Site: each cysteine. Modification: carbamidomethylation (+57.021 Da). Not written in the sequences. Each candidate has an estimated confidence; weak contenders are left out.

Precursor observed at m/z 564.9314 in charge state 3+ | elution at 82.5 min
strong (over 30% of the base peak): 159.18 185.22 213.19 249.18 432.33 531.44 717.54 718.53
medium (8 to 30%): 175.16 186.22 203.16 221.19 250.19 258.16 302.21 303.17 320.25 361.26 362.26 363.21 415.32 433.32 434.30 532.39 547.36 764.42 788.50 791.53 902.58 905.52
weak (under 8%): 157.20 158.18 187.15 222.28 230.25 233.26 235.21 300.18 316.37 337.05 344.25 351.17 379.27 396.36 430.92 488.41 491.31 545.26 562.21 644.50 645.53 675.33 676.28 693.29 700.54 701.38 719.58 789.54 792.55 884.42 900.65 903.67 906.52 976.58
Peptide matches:
1. IVSDGN[+0.9840]GM[+15.9949]NAWVAWR, probability 0.95
PTMs: deamidation on N6 and oxidation on M8
Theoretical neutral mass: 1691.7726 Da
Error: -0.1 ppm
Backbone bonds with an ion: 11 of 14
Protein's organism: Gallus gallus
Measured neutral mass: 1691.772 Da
Order taken from the database: I1-V2, G5-G7
Annotation:
717.54  y5
185.22  a2
531.44  y4
432.33  y3
718.53  y5 M+1
159.18  imm. W
213.19  b2
175.16  y1
532.39  y4 M+1
433.32  y3 M+1
361.26  y2
902.58  y7
788.50  y6
791.53  b8
415.32  b4
905.52  b9
789.54  y6 M+1
344.25  y2-NH3
903.67  y7 M+1
158.18  y1-NH3
644.50  b7
976.58  b10
157.20  y1-H2O
300.18  b3
906.52  b9 M+1
700.54  y5-NH3
396.36  b8 2+
792.55  b8 M+1

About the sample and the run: Digestion protease: trypsin. Ions fragmented via HCD. Fragment m/z values are accurate only to about 0.5.